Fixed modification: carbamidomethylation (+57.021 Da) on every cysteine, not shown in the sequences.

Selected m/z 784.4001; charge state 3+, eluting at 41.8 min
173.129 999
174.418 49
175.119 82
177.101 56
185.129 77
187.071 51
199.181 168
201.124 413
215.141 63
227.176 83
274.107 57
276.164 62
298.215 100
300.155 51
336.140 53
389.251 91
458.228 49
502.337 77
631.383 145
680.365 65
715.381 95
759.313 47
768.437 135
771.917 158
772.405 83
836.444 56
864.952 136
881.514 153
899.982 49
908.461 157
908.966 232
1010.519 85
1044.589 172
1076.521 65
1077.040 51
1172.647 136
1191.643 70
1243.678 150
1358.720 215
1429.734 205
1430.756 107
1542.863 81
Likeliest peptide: TVMGFSGELADAQYLHELLTR, very strong, 99%
Calculated monoisotopic mass: 2350.1627 Da
Precursor error: +6.7 ppm
Matched intensity: 83%
Bond coverage: 18 of 20
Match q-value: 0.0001
Neutral mass: 2350.178 Da
Residues whose order the peaks leave open: T1-V2, G4-F5
Fragment matches:
173.129 999 a2
174.418 49 unknown
175.119 82 y1
177.101 56 unknown
185.129 77 int LA
187.071 51 int GE
199.181 168 int LL-CO
201.124 413 b2
215.141 63 int LT
227.176 83 int LL
274.107 57 unknown
276.164 62 y2
298.215 100 unknown
300.155 51 int GEL
336.140 53 int MGF
389.251 91 y3
458.228 49 unknown
502.337 77 y4
631.383 145 y5
680.365 65 unknown
715.381 95 y12++
759.313 47 unknown
768.437 135 y6
771.917 158 y13++
772.405 83 unknown
836.444 56 y14++
864.952 136 y15++
881.514 153 y7
899.982 49 unknown
908.461 157 y16++
908.966 232 y16++ M+1
1010.519 85 y18++
1044.589 172 y8
1076.521 65 unknown
1077.040 51 unknown
1172.647 136 y9
1191.643 70 unknown
1243.678 150 y10
1358.720 215 y11
1429.734 205 y12
1430.756 107 unknown
1542.863 81 unknown

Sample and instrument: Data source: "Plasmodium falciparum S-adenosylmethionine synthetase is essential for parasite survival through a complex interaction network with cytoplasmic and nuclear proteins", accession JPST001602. The sample: organism: Plasmodium falciparum; strain: NF54; extract: streptavidin pull-down of biotinylated proteins; method: nanoLC-MS/MS Orbitrap Exploris 480 DDA positive mode. Peptides were generated by digestion with trypsin. Fragmented using HCD.